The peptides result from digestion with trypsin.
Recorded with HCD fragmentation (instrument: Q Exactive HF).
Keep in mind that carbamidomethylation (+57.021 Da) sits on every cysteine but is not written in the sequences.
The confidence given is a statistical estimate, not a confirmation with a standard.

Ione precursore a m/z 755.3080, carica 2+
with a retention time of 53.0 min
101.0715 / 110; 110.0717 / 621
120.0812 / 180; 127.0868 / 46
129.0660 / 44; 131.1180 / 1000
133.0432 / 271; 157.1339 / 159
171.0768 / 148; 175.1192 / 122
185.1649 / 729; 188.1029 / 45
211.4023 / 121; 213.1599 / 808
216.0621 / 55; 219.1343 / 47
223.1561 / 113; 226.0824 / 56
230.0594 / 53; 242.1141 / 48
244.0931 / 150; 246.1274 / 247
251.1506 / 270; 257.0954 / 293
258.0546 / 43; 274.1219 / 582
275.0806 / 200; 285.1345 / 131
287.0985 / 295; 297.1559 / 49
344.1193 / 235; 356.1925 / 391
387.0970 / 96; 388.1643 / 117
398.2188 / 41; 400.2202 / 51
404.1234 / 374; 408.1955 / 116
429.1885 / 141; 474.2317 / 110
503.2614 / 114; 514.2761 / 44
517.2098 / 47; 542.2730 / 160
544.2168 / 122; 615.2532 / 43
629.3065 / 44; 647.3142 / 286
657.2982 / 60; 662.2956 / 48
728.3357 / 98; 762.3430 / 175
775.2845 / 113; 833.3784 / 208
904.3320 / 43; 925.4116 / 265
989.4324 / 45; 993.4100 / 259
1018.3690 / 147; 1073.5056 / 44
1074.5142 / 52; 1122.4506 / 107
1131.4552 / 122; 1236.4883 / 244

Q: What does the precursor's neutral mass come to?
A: 1508.601 Da; that is (m/z − 1.00728) times 2.

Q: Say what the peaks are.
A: 110.07: H immonium; 120.08: F immonium; 133.04: C(cam) immonium; 219.13: y_2+; 244.09: internal ADG; 246.13: a_2+; 274.12: b_2+; 356.19: y_3+; 388.16: b_3+; 398.22: internal FHL; 404.12: internal CNE; 429.19: internal GSFH; 503.26: y_4+; 517.21: b_4+; 629.31: y_6-H2O+; 647.31: y_6+; 762.34: y_7+; 833.38: y_8+; 993.41: y_9+; 1122.45: y_10+; 1236.49: y_11+

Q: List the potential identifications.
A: LCNECADGSFHLS (0.99)

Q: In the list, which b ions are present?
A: b2, b3 and b4.